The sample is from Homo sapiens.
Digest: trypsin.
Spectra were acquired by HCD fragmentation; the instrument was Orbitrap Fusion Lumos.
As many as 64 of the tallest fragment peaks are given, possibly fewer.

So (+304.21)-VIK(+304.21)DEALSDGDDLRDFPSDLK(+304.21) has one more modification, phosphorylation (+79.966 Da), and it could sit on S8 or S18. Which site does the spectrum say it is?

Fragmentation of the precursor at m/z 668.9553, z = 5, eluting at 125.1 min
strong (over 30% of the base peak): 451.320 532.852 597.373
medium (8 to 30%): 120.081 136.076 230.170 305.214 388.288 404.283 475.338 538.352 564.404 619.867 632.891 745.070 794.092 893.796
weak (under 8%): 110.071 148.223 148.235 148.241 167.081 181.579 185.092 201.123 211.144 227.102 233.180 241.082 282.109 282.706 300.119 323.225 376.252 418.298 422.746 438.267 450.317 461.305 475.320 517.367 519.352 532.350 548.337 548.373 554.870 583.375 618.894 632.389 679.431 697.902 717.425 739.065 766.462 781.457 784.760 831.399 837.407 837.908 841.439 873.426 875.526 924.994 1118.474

ion(s): y9++ at 697.902, y4+ at 766.462 and y12++ at 841.439 | fits: S8 | does not fit: S18. (+304.21)-VIK(+304.21)DEALS(+79.97)DGDDLRDFPSDLK(+304.21), modified at S8.

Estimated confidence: high
Interpreted peaks:
120.081,F immonium
167.081,int(PS-H2O)
185.092,int(PS)
282.109,int(PSD-H2O)
282.706,y2++
300.119,int(PSD)
305.214,tag ion
404.283,b1+
451.320,y1+
475.338,b3++
517.367,b2+
532.852,b4++
548.337,int(K(+304.21)D)
564.404,y2+
597.373,b5++
632.891,b6++
679.431,y3+
697.902,y9++
766.462,y4+
781.457,b9-H3PO4++
841.439,y12++
924.994,b12-H3PO4++